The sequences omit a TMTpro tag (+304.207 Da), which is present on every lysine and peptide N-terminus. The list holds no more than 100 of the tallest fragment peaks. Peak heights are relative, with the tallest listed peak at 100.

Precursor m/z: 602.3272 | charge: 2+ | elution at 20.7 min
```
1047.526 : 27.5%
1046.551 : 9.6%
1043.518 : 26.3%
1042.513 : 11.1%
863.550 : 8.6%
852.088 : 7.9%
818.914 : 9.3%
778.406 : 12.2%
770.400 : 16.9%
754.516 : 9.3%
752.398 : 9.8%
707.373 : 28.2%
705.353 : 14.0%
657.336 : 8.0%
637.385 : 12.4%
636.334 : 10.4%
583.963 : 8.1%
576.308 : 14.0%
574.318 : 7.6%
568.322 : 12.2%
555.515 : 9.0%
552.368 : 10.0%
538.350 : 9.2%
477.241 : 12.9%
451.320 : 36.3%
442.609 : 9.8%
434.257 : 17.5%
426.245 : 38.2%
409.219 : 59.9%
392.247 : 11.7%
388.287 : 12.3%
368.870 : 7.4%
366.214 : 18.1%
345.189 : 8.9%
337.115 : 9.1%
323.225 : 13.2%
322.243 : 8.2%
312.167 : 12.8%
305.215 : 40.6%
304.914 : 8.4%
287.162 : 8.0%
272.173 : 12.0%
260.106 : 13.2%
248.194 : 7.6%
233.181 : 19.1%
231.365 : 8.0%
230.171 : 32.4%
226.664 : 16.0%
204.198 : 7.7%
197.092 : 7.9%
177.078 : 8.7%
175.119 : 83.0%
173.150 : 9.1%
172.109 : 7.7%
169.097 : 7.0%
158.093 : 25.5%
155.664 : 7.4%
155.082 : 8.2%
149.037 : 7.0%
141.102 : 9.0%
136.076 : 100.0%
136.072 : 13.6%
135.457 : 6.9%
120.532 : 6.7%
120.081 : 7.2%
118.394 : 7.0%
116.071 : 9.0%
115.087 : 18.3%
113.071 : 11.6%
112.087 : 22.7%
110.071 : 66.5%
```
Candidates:
- EMAAAPPGR (confidence 0.98)
Modified residues: only the fixed ones; Formula: C45[13C]7H87N13[15N]2O15S; Calculated monoisotopic mass: 1202.6402 Da; Precursor mass error: -0.3 ppm; Explained intensity: 32%; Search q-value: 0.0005; Organism: Homo sapiens; Neutral mass: 1202.640 Da
Annotated peaks:
175.119  y1
426.245  y4
568.322  y6
770.400  y8
434.257  b1
636.334  b3
707.373  b4
778.406  b5
158.093  y1-NH3
312.167  y3-NH3
409.219  y4-NH3
112.087  imm R-NH3
305.215  intact tag

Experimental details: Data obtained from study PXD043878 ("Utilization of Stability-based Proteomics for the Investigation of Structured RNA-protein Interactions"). The sample under study is from Homo sapiens. The peptides come from proteins digested with trypsin. Note that the data were acquired on Orbitrap Exploris 480 with HCD fragmentation.